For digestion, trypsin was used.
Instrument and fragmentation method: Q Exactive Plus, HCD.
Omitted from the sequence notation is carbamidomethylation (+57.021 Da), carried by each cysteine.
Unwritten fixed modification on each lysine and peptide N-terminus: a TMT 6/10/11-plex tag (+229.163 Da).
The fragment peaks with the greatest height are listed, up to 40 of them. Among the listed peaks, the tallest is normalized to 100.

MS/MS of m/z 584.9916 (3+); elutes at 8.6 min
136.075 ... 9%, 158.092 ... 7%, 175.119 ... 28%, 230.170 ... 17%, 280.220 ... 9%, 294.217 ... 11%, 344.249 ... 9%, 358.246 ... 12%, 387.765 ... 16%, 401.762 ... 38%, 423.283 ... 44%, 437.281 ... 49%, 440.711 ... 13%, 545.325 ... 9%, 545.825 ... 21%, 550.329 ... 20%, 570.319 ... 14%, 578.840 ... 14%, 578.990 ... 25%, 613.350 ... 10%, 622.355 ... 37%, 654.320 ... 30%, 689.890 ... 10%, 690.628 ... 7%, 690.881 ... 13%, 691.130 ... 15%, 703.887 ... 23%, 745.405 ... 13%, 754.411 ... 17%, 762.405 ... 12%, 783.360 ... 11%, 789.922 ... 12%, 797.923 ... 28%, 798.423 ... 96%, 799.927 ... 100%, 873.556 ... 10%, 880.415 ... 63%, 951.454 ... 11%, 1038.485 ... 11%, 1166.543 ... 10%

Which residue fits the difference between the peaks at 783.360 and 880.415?
The distance between the peaks is 97.055, which fits the residue mass of proline (P), 97.053.

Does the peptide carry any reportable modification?
No reportable modification.

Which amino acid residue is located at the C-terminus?
Arginine, R.

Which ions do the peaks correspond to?
175.119 = y1, 654.320 = y6, 783.360 = y7, 880.415 = y8, 440.711 = y8^2+, 951.454 = y9, 1038.485 = y10, 1166.543 = y11, 294.217 = b1^2+, 358.246 = b2^2+, 401.762 = b3^2+, 873.556 = b4, 437.281 = b4^2+, 550.329 = b6^2+, 578.840 = b7^2+, 622.355 = b8^2+, 703.887 = b9^2+, 754.411 = b10^2+, 789.922 = b11^2+, 158.092 = y1-NH3, 613.350 = b8-H2O^2+, 745.405 = b10-H2O^2+, 578.990 = p-H2O^3+, 136.075 = immonium Y, 230.170 = whole tag

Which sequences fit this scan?
  KQSAPEGSYTAR (0.99)

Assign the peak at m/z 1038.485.
The signal at m/z 1038.485 is annotated y10: the last 10 residues (SAPEGSYTAR), charge 1+.

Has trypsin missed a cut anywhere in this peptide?
1, namely after K1.